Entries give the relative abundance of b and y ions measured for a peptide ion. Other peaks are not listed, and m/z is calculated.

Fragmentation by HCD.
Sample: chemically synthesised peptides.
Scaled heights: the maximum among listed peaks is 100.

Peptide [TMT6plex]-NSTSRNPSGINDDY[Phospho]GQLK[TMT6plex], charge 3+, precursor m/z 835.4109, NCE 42
	344.213 [21] (b1)
	376.276 [100] (y1)
	388.217 [33] (b5^2)
	431.245 [23] (b2)
	445.238 [28] (b6^2)
	489.360 [51] (y2)
	532.293 [18] (b3)
	537.281 [8] (b8^2)
	565.791 [16] (b9^2)
	617.418 [13] (y3)
	619.325 [17] (b4)
	622.333 [9] (b10^2)
	674.440 [37] (y4)
	679.355 [18] (b11^2)
	736.868 [21] (b12^2)
	775.426 [10] (b5)
	794.382 [36] (b13^2)
	889.469 [12] (b6)
	917.469 [17] (y5)
	1032.496 [17] (y6)
	1130.575 [10] (b9)
	1147.523 [7] (y7)
	1587.756 [7] (b13)

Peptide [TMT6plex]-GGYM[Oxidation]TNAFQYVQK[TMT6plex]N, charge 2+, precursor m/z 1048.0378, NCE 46
	287.192 [51] (b1)
	344.213 [92] (b2)
	490.319 [39] (y2)
	507.276 [100] (b3)
	618.377 [28] (y3)
	654.312 [8] (b4)
	717.446 [12] (y4)
	869.402 [7] (b6)
	876.435 [49] (y12^2)
	880.509 [7] (y5)
	940.440 [4] (b7)
	1008.568 [3] (y6)

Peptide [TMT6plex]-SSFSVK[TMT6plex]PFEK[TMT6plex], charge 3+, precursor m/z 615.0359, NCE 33
	317.202 [9] (b1)
	375.223 [2] (y4^2)
	376.276 [16] (y1)
	404.234 [6] (b2)
	505.318 [7] (y2)
	547.834 [100] (b6^2)
	551.303 [5] (b3)
	553.852 [14] (y5^2)
	596.361 [3] (b7^2)
	603.387 [7] (y6^2)
	638.335 [9] (b4)
	646.903 [6] (y7^2)
	652.387 [5] (y3)
	669.895 [6] (b8^2)
	720.437 [9] (y8^2)
	734.416 [14] (b9^2)
	737.403 [8] (b5)
	749.440 [60] (y4)
	763.953 [12] (y9^2)
	1094.661 [2] (b6)

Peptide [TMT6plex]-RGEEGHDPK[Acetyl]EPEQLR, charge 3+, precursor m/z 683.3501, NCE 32
	175.119 [2] (y1)
	351.193 [2] (b4^2)
	379.703 [1] (b5^2)
	416.262 [2] (y3)
	448.233 [6] (b6^2)
	505.746 [100] (b7^2)
	519.783 [15] (y8^2)
	554.273 [1] (b8^2)
	577.296 [1] (y9^2)
	639.325 [4] (b9^2)
	642.357 [13] (y5)
	674.336 [1] (y11^2)
	701.378 [2] (b4)
	703.847 [8] (b10^2)
	771.400 [4] (y6)
	816.894 [1] (b12^2)
	895.458 [2] (b6)
	937.466 [1] (b14^2)
	941.505 [1] (y7)
	1010.485 [7] (b7)
	1038.558 [27] (y8)
	1153.585 [1] (y9)

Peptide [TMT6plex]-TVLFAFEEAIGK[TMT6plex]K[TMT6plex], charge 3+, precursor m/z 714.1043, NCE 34
	331.218 [43] (b1)
	367.270 [6] (y2^2)
	376.276 [41] (y1)
	395.781 [51] (y3^2)
	430.286 [43] (b2)
	452.323 [39] (y4^2)
	487.842 [83] (y5^2)
	543.370 [57] (b3)
	552.363 [58] (y6^2)
	616.884 [20] (y7^2)
	690.439 [100] (b4)
	725.937 [62] (y9^2)
	733.534 [13] (y2)
	761.476 [62] (b5)
	790.555 [70] (y3)
	799.471 [53] (y10^2)
	856.013 [53] (y11^2)
	883.019 [26] (b12^2)
	903.639 [21] (y4)
	905.548 [31] (y12^2)
	974.676 [9] (y5)
	1037.587 [22] (b7)
	1103.719 [5] (y6)
	1166.630 [14] (b8)
	1237.667 [8] (b9)

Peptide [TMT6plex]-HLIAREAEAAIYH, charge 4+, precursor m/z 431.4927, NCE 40
	156.077 [100] (y1)
	184.118 [7] (b1^2)
	317.198 [3] (b6^3)
	319.140 [17] (y2)
	367.229 [45] (b1)
	410.771 [4] (b5^2)
	432.224 [4] (y3)
	475.293 [7] (b6^2)
	480.313 [15] (b2)
	503.261 [2] (y4)
	510.811 [6] (b7^2)
	575.333 [23] (b8^2)
	593.397 [4] (b3)
	610.851 [11] (b9^2)
	646.370 [3] (b10^2)
	664.434 [2] (b4)
	784.443 [8] (b12^2)

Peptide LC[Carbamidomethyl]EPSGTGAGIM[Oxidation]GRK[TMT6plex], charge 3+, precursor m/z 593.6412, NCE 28
	274.122 [21] (b2)
	403.165 [13] (b3)
	453.773 [2] (y6^2)
	489.292 [1] (y7^2)
	517.803 [8] (y8^2)
	568.326 [3] (y9^2)
	596.837 [6] (y10^2)
	640.353 [7] (y11^2)
	688.880 [100] (y12^2)
	753.401 [32] (y13^2)
	833.416 [2] (y14^2)

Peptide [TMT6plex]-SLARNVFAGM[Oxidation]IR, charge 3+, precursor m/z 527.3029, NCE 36
	175.119 [75] (y1)
	288.203 [18] (y2)
	317.202 [16] (b1)
	329.216 [50] (b4^2)
	386.237 [26] (b5^2)
	430.286 [24] (b2)
	435.772 [14] (b6^2)
	501.323 [31] (b3)
	509.306 [22] (b7^2)
	544.824 [21] (b8^2)
	563.297 [21] (y5)
	573.335 [100] (b9^2)
	632.353 [7] (y11^2)
	646.853 [37] (b10^2)
	703.395 [8] (b11^2)
	710.365 [21] (y6)
	809.434 [5] (y7)
	923.477 [5] (y8)
	1017.604 [2] (b7)
	1145.663 [5] (b9)

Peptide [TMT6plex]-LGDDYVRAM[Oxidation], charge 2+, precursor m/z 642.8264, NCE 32
	166.053 [13] (y1)
	237.090 [12] (y2)
	343.254 [20] (b1)
	400.276 [4] (b2)
	492.260 [2] (y4)
	515.303 [47] (b3)
	524.785 [44] (b7^2)
	560.303 [14] (b8^2)
	630.330 [100] (b4)
	655.323 [30] (y5)
	770.350 [20] (y6)
	793.393 [52] (b5)
	892.461 [30] (b6)
	942.399 [20] (y8)

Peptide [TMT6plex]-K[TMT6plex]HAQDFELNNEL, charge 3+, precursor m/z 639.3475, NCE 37
	132.102 [8] (y1)
	294.218 [2] (b1^2)
	362.747 [12] (b2^2)
	398.266 [13] (b3^2)
	462.295 [17] (b4^2)
	519.808 [100] (b5^2)
	587.428 [6] (b1)
	593.343 [30] (b6^2)
	657.864 [77] (b7^2)
	714.406 [14] (b8^2)
	724.487 [2] (b2)
	771.427 [14] (b9^2)
	828.449 [3] (b10^2)
	1038.610 [1] (b5)

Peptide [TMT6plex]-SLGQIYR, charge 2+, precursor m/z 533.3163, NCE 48
	175.119 [100] (y1)
	317.202 [48] (b1)
	338.182 [19] (y2)
	430.286 [34] (b2)
	451.266 [6] (y3)
	487.308 [69] (b3)
	579.325 [2] (y4)
	615.366 [78] (b4)
	636.346 [8] (y5)
	728.450 [5] (b5)
	749.430 [5] (y6)

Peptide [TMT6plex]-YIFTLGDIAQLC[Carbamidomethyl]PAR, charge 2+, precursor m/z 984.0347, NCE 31
	175.119 [18] (y1)
	343.209 [16] (y3)
	393.234 [99] (b1)
	503.239 [16] (y4)
	506.318 [87] (b2)
	616.324 [14] (y5)
	653.386 [52] (b3)
	744.382 [13] (y6)
	754.434 [47] (b4)
	815.419 [20] (y7)
	867.518 [40] (b5)
	924.539 [14] (b6)
	928.503 [100] (y8)
	1039.566 [88] (b7)
	1043.530 [15] (y9)
	1100.552 [85] (y10)
	1152.650 [19] (b8)
	1213.636 [35] (y11)
	1223.687 [17] (b9)
	1314.683 [64] (y12)
	1351.746 [13] (b10)
	1461.752 [93] (y13)
	1464.830 [20] (b11)
	1574.836 [51] (y14)
	1624.861 [13] (b12)
	1792.951 [5] (b14)